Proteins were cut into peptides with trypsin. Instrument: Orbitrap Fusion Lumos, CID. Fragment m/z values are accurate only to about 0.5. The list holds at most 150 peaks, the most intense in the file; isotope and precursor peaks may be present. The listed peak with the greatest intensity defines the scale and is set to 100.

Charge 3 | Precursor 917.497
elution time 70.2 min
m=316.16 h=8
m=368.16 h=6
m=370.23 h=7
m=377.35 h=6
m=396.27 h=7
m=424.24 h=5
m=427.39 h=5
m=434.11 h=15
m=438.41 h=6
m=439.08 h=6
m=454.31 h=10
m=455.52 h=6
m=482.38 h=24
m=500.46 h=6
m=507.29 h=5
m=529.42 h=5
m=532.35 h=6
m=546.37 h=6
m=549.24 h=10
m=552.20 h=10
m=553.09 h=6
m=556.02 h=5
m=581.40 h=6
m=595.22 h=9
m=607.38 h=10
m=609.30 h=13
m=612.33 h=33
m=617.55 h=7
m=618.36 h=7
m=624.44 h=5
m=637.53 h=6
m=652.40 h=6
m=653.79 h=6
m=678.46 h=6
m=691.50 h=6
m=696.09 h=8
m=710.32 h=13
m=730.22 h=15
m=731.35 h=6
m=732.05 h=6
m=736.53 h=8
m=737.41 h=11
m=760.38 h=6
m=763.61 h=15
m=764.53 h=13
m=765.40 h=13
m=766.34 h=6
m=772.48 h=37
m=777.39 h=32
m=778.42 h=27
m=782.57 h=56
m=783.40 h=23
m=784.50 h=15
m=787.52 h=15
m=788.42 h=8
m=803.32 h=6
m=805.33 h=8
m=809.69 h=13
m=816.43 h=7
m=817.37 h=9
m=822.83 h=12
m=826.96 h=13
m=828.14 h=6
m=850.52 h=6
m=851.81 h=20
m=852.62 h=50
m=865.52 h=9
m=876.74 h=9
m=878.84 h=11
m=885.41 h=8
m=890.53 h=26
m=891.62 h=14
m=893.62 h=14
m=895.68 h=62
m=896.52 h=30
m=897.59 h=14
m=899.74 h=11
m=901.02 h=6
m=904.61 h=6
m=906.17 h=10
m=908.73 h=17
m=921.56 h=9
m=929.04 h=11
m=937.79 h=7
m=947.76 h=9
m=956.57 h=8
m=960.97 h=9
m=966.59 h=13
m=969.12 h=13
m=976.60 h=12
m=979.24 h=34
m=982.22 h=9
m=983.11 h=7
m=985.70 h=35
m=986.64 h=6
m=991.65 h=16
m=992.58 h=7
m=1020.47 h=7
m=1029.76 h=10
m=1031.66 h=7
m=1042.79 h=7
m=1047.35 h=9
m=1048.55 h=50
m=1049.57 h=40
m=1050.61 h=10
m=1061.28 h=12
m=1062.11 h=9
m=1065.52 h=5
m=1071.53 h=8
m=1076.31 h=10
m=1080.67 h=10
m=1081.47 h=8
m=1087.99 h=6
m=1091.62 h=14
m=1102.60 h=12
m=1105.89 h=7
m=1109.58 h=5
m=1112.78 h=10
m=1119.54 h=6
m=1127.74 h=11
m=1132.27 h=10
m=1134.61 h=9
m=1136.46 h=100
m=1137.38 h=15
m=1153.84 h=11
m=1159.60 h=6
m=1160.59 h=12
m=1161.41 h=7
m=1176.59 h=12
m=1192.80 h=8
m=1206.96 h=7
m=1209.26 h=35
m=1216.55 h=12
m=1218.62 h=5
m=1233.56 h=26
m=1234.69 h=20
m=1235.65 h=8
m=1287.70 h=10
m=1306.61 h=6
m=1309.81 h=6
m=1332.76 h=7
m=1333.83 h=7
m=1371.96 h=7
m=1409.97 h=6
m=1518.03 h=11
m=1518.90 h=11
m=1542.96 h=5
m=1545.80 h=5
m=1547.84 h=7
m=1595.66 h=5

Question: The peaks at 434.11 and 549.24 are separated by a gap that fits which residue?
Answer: A gap of 115.13 fits aspartate (D), residue mass 115.03.

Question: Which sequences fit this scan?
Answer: IEGQAIGIIANQPLVNAGTLDIDASEK 0.90

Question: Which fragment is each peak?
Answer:
434.11	y4
549.24	y5
777.39	y7
890.53	y8
991.65	y9
1048.55	y10
1119.54	y11
1233.56	y12
1332.76	y13
1542.96	y15
612.33	b6
782.57	b8
895.68	b9
966.59	b10
1080.67	b11
710.32	b14++
1518.03	b15
760.38	y7-NH3
1102.60	y11-NH3
482.38	b5-NH3
652.40	b7-NH3
783.40	b8 isotope
891.62	y8 isotope
896.52	b9 isotope
992.58	y9 isotope
1049.57	y10 isotope
1081.47	b11 isotope
1234.69	y12 isotope
1333.83	y13 isotope
1518.90	b15 isotope